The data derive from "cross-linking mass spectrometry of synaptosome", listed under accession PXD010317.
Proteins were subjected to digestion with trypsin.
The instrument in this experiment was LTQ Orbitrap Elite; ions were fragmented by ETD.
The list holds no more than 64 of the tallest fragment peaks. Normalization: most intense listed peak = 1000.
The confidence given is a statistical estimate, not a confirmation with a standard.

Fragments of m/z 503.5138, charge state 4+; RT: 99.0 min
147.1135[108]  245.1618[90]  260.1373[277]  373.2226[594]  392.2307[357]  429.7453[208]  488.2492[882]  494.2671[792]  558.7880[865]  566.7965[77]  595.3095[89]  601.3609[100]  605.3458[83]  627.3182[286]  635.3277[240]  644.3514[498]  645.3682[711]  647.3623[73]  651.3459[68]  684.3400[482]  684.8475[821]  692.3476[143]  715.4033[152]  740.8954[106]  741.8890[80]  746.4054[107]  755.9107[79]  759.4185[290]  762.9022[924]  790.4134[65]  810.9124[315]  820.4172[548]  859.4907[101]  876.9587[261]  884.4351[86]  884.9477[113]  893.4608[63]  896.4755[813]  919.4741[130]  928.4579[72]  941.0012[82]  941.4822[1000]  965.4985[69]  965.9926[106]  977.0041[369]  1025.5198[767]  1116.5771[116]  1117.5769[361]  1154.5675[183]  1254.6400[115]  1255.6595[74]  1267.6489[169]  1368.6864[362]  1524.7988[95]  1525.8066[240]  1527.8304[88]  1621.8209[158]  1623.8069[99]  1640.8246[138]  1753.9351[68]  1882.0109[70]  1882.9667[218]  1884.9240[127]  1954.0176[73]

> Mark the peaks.
y1 (147.1135), c2 (245.1618), z2 (260.1373), z3 (373.2226), c3 (392.2307), z7++ (429.7453), z4 (488.2492), z8++ (494.2671), z9++ (558.7880), z10++ (627.3182), z5 (644.3514), c6 (645.3682), z11++ (684.3400), c12++ (684.8475), z6+H (746.4054), c7 (759.4185), c13++ (762.9022), z14++ (810.9124), c14++ (820.4172), z7+H (859.4907), c15++ (876.9587), c8 (896.4755), c16++ (941.4822), c9 (1025.5198), z9 (1116.5771), z9+H (1117.5769), c10 (1154.5675), z10+H (1254.6400), c11 (1267.6489), c12 (1368.6864), c13 (1524.7988), z14+H (1621.8209)

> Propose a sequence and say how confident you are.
{"NLFGPVNHEELTRDLEK": "near certain, 99%"}

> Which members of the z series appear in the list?
z2, z3, z4, z5, z7, z8, z9, z10, z11 and z14.

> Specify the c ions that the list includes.
c2, c3, c6, c7, c8, c9, c10, c11, c12, c13, c14, c15 and c16.

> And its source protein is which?
Cyclin-dependent kinase inhibitor 1B (Cdkn1b, P46414), residues 31 to 47.